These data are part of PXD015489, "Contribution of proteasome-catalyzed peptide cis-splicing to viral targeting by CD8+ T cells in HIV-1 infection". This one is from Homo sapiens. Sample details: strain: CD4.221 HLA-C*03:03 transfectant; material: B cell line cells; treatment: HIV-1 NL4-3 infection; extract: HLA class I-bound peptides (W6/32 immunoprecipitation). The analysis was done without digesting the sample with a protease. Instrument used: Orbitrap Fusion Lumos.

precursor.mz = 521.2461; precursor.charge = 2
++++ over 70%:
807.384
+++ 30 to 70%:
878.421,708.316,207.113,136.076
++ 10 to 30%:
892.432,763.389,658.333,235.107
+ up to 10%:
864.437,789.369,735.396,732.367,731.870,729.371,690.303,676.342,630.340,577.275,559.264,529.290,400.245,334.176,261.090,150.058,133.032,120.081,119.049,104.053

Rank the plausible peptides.
YAVMRAAEM
Probability: 99%

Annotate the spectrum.
  104.053 imm. M
  136.076 imm. Y
  150.058 y1
  207.113 a2
  235.107 b2
  261.090 y2-18
  334.176 b3
  559.264 y5-18
  577.275 y5
  690.303 y6-18
  708.316 y6
  735.396 a7
  763.389 b7
  789.369 y7-18
  807.384 y7
  864.437 a8
  878.421 y8
  892.432 b8